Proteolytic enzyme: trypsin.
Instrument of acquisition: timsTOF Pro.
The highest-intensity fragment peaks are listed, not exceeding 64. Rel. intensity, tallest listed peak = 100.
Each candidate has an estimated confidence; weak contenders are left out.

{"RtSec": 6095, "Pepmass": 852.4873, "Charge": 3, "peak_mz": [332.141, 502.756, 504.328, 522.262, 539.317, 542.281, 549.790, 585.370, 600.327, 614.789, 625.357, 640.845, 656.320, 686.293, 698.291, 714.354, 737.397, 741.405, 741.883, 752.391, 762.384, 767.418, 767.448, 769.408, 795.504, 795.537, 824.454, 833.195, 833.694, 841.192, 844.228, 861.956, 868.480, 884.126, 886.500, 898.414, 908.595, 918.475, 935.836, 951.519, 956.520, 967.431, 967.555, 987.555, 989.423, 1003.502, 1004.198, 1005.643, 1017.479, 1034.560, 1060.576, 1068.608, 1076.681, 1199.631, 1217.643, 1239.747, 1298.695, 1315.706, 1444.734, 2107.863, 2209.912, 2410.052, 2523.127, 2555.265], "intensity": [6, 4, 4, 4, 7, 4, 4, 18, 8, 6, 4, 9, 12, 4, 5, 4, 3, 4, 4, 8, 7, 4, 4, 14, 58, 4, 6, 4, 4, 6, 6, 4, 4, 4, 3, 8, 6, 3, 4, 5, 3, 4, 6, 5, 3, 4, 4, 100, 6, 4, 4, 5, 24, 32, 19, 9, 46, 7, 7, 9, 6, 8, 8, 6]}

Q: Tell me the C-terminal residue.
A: Residue: arginine (R).

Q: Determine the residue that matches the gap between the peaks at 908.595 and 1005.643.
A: The gap comes to 97.048. The residue that fits is proline (P), residue mass 97.053.

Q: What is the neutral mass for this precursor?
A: Taking the proton mass 1.00728 off the m/z and then multiplying by 3 gives 2554.440 Da.

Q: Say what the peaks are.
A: y5 585.370; y7 +PI 795.504; y8 +L 908.595; y9 +P 1005.643; y10 +A 1076.681; y11 +Y 1239.747; b3 +TET 332.141; b5 +PL 542.281; b6 +N 656.320; b7 +I 769.408; b9 +FS 1003.502; b11 +LT 1217.643; b7-NH3 752.391; b11-H2O 1199.631; b12-H2O 1298.695

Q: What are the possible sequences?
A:
1) TETPLNIFSLTVYAPLPIPVITR (confidence 99%)

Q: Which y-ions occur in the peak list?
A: y5, y7, y8, y9, y10 and y11.

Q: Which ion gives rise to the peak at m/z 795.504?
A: That peak, m/z 795.504, is y7: the last 7 residues (PIPVITR), charge 1+.

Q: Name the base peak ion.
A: m/z 1005.643 is y9: the last 9 residues (PLPIPVITR), charge 1+.